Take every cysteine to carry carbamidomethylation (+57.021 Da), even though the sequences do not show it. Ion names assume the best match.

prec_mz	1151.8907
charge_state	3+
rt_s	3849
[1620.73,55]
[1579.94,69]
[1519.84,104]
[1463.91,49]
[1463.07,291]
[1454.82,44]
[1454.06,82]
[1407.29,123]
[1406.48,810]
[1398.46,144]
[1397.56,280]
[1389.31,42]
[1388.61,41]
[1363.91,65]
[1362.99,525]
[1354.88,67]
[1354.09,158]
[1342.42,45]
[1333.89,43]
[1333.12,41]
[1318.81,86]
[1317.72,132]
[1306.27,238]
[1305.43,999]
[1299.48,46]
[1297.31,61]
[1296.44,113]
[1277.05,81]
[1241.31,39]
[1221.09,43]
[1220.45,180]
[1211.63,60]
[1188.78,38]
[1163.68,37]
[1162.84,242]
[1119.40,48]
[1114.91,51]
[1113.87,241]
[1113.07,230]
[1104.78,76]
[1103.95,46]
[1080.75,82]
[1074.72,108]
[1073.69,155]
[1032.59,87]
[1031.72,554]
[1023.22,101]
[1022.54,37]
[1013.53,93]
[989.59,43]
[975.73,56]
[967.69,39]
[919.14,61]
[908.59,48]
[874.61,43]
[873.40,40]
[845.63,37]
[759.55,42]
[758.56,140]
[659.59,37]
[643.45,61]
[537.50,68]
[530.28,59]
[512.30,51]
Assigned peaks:
ion	m/z
y6	758.56
y9 +AED	1073.69
y9++	537.50
y10 +D	1188.78
y11 +E	1317.72
y11++	659.59
y13 +FD	1579.94
y15++ +KE	919.14
y17++ +PQ	1031.72
y18++ +Y	1113.07
y19++ +V	1162.84
y20++ +D	1220.45
y21++ +I	1277.05
y22++ +G	1305.43
y23++ +N(+0.98)	1362.99
y24++ +S	1406.48
y25++ +L	1463.07
y26+++ +L	1013.53
y28+++ +SD	1080.75
b5	530.28
b6 +L	643.45
b8 +SN(+0.98)	845.63
y22-H2O++	1296.44
b5-H2O	512.30
y6 M+1	759.55
y9 M+1	1074.72
y11 M+1	1318.81
Best candidate: ITSDLLSN(+0.98)GIDVYPQKEFDEDAEDRLVNEK (likely, 70%); or ITSDLLSNGIDVYPQ(+0.98)KEFDEDAEDRLVNEK (long shot, 5%)
The peaks do not settle the modification site.

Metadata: The sample derives from Rattus norvegicus. Sample details: material: brain membranes; extract: affinity purified protein complexes, in-gel tryptic digest. Peptides were generated by digestion with trypsin. Spectrometer: LTQ Orbitrap Elite. MS2 resolution: low (0.5 m/z tolerance).